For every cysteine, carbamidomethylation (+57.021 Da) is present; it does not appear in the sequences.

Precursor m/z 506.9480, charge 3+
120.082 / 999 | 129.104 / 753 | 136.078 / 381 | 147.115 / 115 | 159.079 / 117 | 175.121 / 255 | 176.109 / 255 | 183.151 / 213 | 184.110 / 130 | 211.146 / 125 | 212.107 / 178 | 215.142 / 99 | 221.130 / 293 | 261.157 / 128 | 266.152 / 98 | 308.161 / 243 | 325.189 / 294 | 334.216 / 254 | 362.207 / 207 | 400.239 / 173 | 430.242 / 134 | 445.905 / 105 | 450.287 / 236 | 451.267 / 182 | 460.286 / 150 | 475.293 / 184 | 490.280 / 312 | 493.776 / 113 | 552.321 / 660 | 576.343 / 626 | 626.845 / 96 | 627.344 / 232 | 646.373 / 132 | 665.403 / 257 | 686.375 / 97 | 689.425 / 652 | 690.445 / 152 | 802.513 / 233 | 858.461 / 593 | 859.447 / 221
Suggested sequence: FTQGVKPDWTIAR
Confidence: 99%
PTMs: none; Formula: C70H107N19O19; Theoretical neutral mass: 1517.7991 Da; Error: +15.2 ppm; Explained intensity: 28%; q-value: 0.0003; Protein: m-AAA protease-interacting protein 1, mitochondrial (MAIP1, Q8WWC4); Protein's organism: Homo sapiens; Precursor neutral mass: 1517.822 Da; Peptide ends: one end was not made by the enzyme; Residues whose order the peaks leave open: T2-V5, P7-D8, T10-A12
Annotation: F immonium at 120.08 | y7 at 858.46 | a2 at 221.13 | y1 at 175.12 | y11-17^2 at 627.34 | y4 at 460.29 | y5 at 646.37 | y8^2 at 493.78 | y12^2 at 686.38 | y11-18^2 at 626.85

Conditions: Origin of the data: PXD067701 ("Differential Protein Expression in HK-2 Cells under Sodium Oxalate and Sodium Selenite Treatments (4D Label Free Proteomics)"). Sampled organism(s): Homo sapiens. Recorded for this sample: strain: HK-2; material: cells. The enzyme used for digestion was trypsin. Peptides were fragmented with HCD and the spectra were recorded on Q Exactive.